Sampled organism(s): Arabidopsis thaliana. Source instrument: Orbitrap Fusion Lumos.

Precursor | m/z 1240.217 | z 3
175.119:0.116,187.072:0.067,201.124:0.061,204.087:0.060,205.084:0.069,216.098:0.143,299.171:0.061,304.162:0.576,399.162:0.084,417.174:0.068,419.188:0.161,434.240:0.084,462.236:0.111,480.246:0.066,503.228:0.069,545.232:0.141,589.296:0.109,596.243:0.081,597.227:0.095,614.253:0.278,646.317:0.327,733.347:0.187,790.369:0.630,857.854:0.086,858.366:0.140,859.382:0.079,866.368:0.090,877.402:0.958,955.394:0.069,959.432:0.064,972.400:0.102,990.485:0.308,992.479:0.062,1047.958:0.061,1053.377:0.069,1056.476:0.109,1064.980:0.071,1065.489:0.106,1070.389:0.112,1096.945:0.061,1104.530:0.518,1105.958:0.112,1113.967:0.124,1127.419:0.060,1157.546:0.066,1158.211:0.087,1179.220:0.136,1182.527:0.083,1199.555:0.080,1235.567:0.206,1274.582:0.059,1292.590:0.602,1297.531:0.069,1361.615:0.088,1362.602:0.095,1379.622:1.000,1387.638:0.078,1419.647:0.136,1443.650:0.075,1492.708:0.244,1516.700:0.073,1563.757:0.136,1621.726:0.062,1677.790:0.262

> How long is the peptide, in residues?
36 amino acid residues.

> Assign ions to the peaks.
* 175.119 = y1
* 304.162 = y2
* 419.188 = y3
* 589.296 = y5
* 646.317 = y6
* 733.347 = y7
* 790.369 = y8
* 877.402 = y9
* 990.485 = y10
* 1104.530 = y11
* 1235.567 = y12
* 1292.590 = y13
* 1379.622 = y14
* 1492.708 = y15
* 1563.757 = y16
* 1677.790 = y17
* 216.098 = b2
* 417.174 = b4
* 545.232 = b5
* 1070.389 = b9
* 1127.419 = b10
* 1297.531 = b12
* 1274.582 = y13-H2O
* 1361.615 = y14-H2O
* 1362.602 = y14-NH3
* 399.162 = b4-H2O
* 614.253 = b6-H3PO4
* 1053.377 = b9-NH3
* 1199.555 = b12-H3PO4
* 201.124 = internal-LS
* 299.171 = internal-NAL

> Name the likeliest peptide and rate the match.
NTSNQS(+79.97)PFNGGLNESSDLVNALSGMNLSGSGGLDER
Reliability: confident

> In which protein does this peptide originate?
Pumilio homolog 2 (APUM2, Q9ZW06), residues 298 to 333.

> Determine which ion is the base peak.
The peak at m/z 1379.622 is the ion y14, which here means the last 14 residues (SGMNLSGSGGLDER), charge 1+.

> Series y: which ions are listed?
y1, y2, y3, y5, y6, y7, y8, y9, y10, y11, y12, y13, y14, y15, y16 and y17.

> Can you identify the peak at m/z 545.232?
m/z 545.232: b5, the first 5 residues (NTSNQ), charge 1+.